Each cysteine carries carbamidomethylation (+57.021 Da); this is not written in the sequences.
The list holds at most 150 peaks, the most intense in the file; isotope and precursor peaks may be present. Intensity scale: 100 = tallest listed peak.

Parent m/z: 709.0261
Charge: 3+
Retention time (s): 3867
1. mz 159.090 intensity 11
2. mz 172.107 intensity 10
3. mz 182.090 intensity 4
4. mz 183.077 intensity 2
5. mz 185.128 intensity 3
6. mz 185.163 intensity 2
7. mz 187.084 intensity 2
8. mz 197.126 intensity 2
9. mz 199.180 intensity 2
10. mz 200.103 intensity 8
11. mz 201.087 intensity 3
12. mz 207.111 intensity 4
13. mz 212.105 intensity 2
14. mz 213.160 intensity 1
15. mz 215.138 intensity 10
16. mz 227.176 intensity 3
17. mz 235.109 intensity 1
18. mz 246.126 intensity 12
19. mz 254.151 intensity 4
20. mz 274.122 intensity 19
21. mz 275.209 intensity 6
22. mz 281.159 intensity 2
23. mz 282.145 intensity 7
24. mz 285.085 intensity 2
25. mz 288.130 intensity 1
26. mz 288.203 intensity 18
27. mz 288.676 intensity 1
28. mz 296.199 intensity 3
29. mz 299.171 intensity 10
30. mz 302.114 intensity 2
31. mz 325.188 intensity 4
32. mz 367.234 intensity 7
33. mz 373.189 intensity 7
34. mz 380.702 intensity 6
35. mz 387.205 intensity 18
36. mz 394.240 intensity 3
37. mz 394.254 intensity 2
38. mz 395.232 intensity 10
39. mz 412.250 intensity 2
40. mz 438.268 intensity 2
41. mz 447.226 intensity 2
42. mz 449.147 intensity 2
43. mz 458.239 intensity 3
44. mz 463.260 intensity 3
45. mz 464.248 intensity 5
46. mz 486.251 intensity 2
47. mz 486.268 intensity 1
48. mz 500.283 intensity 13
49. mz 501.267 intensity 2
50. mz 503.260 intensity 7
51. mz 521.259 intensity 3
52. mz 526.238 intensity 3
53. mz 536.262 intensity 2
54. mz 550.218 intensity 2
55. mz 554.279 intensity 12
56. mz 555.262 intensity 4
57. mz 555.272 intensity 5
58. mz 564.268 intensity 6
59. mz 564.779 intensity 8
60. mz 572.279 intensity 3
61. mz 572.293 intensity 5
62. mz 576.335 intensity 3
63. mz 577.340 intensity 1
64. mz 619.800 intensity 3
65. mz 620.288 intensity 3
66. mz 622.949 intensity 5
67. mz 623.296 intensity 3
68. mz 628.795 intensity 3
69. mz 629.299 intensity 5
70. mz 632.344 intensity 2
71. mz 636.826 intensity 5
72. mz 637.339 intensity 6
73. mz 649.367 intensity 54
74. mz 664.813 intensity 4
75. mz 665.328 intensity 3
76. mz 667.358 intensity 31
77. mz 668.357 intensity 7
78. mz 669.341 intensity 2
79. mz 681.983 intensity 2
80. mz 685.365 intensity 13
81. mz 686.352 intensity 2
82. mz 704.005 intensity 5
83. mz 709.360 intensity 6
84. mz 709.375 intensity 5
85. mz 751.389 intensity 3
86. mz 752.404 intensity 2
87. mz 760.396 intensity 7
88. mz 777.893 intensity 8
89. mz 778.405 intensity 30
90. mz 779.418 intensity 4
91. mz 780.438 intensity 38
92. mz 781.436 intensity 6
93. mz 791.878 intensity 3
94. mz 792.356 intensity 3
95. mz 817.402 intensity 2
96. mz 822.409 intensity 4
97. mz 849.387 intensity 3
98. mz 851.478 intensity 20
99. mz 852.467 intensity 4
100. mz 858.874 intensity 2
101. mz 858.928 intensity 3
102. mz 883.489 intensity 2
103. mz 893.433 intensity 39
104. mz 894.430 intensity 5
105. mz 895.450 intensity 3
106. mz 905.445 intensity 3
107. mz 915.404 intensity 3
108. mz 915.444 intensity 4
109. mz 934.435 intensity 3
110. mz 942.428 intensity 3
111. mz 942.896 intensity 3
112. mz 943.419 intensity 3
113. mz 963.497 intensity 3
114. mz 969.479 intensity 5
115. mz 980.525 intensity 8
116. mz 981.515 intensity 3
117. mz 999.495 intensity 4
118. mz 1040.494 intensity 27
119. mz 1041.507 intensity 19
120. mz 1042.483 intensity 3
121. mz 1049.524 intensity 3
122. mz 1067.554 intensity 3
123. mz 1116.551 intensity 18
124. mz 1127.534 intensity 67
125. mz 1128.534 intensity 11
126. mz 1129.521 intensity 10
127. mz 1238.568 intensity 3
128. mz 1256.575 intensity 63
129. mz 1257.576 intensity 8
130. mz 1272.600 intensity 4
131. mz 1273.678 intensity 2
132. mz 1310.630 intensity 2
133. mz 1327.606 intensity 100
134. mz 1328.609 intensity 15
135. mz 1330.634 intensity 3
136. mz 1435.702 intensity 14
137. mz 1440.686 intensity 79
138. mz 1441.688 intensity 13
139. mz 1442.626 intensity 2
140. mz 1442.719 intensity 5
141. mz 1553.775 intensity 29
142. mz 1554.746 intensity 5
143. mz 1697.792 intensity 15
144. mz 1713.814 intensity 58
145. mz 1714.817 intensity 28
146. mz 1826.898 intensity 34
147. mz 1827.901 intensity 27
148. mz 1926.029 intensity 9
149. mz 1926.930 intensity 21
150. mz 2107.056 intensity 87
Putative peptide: QAVLCILAESFDEPNYKK (0.99)
Molecular formula: C95H149N23O30S; Theoretical neutral mass: 2124.0561 Da; Mass error: +0.2 ppm; Cleavages seen: 14 of 17; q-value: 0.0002; Protein's organism: Drosophila melanogaster
Annotation: 172.107 = a2, 182.090 = b2-18, 183.077 = b2-17, 185.128 = internal LA, 185.163 = internal VL-28, 199.180 = internal IL-28, 200.103 = b2, 201.087 = internal AE, 213.160 = internal VL, 227.176 = internal IL, 246.126 = internal LC-28, 274.122 = internal LC, 275.209 = y2, 281.159 = b3-18, 282.145 = b3-17, 299.171 = b3, 325.188 = y5^2, 373.189 = internal VLC, 380.702 = y6-18^2, 387.205 = internal LCI, 394.240 = b4-18, 395.232 = b4-17, 412.250 = b4, 438.268 = y3, 447.226 = y7^2, 458.239 = internal CILA, 503.260 = internal PNYK, 554.279 = b5-18, 555.262 = b5-17, 564.268 = y9^2, 572.279 = b5, 620.288 = y10-17^2, 628.795 = y10^2, 632.344 = y5-17, 649.367 = y5, 667.358 = b6-18, 668.357 = b6-18 M+1, 685.365 = b6, 760.396 = y6-18, 778.405 = y6, 780.438 = b7-18, 781.436 = b7-18 M+1, 851.478 = b8-18, 852.467 = b8-17, 893.433 = y7, 894.430 = y7 M+1, 905.445 = y15-17^2, 963.497 = y16^2, 980.525 = b9-18, 981.515 = b9-17, 1040.494 = y8, 1067.554 = b10-18, 1127.534 = y9, 1128.534 = y9 M+1, 1238.568 = y10-18, 1256.575 = y10, 1257.576 = y10 M+1, 1327.606 = y11, 1328.609 = y11 M+1, 1330.634 = b12-17, 1440.686 = y12, 1441.688 = y12 M+1, 1553.775 = y13, 1713.814 = y14, 1714.817 = y14 M+1, 1826.898 = y15, 1827.901 = y15 M+1
Another precursor seems to contribute: EIWDM[+15.9949]YGVFFANHPDLR (3+, m/z 709.33): 288.203 = y2, 500.283 = y4, 637.339 = y5, 1116.551 = y9, 1435.702 = y12

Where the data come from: The sample analysed here came from Drosophila melanogaster. Sample details: strain: S2 cells; material: nuclear extract; extract: immunoprecipitation eluate. Proteins were subjected to digestion with trypsin. The mass spectrometer was Orbitrap Fusion Lumos.